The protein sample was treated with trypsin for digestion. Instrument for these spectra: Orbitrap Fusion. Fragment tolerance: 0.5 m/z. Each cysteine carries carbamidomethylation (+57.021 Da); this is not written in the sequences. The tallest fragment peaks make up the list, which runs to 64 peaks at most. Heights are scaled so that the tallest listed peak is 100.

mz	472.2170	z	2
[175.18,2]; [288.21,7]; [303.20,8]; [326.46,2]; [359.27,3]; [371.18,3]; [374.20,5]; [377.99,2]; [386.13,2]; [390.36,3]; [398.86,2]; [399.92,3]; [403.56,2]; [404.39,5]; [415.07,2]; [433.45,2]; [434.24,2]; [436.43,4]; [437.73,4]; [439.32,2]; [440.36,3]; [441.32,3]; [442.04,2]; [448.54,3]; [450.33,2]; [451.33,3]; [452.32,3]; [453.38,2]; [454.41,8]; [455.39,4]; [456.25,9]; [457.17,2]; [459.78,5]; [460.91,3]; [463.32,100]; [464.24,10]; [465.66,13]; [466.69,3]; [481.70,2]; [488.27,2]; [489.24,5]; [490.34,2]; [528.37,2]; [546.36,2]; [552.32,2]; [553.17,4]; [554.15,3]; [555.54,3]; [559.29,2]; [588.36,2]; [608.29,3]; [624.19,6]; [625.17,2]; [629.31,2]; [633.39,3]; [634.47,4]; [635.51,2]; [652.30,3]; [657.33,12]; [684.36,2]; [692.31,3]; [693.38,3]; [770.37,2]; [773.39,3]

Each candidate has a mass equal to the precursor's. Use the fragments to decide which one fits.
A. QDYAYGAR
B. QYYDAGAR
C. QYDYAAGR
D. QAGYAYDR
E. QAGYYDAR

The answer is QYYDAGAR, option B.

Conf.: 0.95
Fragment ions:
y1: 175.18
y3: 303.20
y4: 374.20
y5: 489.24
y6: 652.30
b4-NH3: 553.17
b5-NH3: 624.19
parent-H2O²⁺: 463.32
y5 M+1: 490.34
b5-NH3 M+1: 625.17